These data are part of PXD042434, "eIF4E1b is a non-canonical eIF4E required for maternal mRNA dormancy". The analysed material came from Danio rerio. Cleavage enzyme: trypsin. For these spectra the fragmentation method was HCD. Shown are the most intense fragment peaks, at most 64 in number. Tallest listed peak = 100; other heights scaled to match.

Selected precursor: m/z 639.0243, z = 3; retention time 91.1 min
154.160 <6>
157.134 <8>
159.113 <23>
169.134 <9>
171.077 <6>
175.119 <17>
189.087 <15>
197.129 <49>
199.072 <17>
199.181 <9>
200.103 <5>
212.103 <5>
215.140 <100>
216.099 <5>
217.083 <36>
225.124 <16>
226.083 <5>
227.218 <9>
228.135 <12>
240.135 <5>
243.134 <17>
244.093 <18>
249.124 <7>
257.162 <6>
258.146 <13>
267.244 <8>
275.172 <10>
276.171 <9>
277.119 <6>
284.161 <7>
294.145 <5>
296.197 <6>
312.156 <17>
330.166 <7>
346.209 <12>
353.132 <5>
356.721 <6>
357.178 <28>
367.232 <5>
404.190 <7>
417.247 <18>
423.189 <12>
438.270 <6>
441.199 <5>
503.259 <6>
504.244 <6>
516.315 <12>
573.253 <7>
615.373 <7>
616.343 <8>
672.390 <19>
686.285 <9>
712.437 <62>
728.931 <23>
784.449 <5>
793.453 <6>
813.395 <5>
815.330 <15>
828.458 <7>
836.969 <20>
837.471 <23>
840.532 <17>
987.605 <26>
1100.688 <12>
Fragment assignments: y2+ +QK (275.172); y3+ +A (346.209); y4+ +A (417.247); y5+ +V (516.315); y7+ +PV (712.437); y7++ (356.721); y8+ +K (840.532); y9+ +F (987.605); y10+ +L (1100.688); y12++ +NE (672.390); y13++ +L (728.931); y14++ +E (793.453); y15++ +S (836.969); b2+ +EL (243.134); b3+ +S (330.166); y2-H2O+ (257.162); y2-NH3+ (258.146); y14-H2O++ (784.449); y15-NH3++ (828.458); b2-H2O+ (225.124); b3-H2O+ (312.156); b4-H2O+ (441.199); a2+ (215.140); int. PV-CO (169.134); int. SE-CO (189.087); int. PV (197.129); int. SE-H2O (199.072); int. AQ (200.103); int. NE-CO (216.099); int. SE (217.083); int. NE-H2O (226.083); int. LN (228.135); int. NE (244.093); int. FK (276.171); int. PVV (296.197); int. ELN (357.178); int. PVVA (367.232); int. PVVAA (438.270); int. NELF (504.244); y15++ 13C (837.471)
Candidate sequences: {"ELSELNELFKPVVAAQK": "99%"}
Mods: none; Mass error: +2.5 ppm; Share of listed intensity explained: 77%; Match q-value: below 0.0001; Protein: Zinc finger CCCH domain-containing protein 15 (zc3h15, Q803J8); Position in protein: 77-93; Organism: Danio rerio; Neutral mass: 1914.051 Da; Order not shown by the fragments: E1-L2, N6-E7, P11-V12, Q16-K17